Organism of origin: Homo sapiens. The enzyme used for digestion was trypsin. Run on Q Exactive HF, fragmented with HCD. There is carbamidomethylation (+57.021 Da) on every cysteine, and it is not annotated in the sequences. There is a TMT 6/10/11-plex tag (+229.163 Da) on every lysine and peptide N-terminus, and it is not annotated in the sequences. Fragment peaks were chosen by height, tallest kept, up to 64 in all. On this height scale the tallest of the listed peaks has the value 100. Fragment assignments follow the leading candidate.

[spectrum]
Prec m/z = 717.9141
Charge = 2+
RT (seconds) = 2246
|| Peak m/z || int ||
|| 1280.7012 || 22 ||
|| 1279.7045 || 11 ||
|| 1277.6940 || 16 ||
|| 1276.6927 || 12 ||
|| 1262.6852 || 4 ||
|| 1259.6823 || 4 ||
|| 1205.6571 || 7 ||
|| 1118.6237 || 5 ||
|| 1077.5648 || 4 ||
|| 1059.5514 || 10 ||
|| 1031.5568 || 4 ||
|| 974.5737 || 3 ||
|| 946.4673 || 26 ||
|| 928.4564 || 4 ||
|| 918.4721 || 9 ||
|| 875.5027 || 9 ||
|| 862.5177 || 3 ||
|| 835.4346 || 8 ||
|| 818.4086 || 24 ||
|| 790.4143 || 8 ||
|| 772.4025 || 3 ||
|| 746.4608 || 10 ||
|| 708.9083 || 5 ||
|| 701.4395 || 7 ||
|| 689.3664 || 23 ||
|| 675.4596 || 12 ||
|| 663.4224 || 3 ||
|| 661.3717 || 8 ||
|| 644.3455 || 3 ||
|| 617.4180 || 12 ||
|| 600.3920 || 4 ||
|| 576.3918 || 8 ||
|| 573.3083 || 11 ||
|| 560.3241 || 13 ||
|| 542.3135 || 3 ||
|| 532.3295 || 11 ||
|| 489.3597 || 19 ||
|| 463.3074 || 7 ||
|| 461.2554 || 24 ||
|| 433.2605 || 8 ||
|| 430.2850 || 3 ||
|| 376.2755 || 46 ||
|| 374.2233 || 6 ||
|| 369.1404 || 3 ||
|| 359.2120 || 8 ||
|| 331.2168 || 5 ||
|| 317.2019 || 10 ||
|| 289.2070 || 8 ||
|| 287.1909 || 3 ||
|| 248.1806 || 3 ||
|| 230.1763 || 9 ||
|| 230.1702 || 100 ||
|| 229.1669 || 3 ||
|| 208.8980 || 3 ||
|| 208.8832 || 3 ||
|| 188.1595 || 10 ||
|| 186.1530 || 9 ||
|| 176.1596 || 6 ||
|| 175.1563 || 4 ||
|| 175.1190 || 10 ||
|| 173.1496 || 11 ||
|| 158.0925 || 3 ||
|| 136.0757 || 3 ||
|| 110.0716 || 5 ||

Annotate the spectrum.
y(1) = 376.2755, y(2) = 489.3597, y(3) = 617.4180, y(4) = 746.4608, y(5) = 875.5027, y(6) = 974.5737, y(8) = 1118.6237, b(1) = 317.2019, b(2) = 374.2233, b(3) = 461.2554, b(4) = 560.3241, b(5) = 689.3664, b(6) = 818.4086, b(7) = 946.4673, b(8) = 1059.5514, y(3)-NH3 = 600.3920, b(4)-H2O = 542.3135, b(7)-H2O = 928.4564, a(1) = 289.2070, a(3) = 433.2605, a(4) = 532.3295, a(5) = 661.3717, a(6) = 790.4143, a(7) = 918.4721, a(8) = 1031.5568, prec-H2O++ = 708.9083, whole tag = 230.1702

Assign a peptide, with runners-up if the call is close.
1. SGSVEEQLK	99%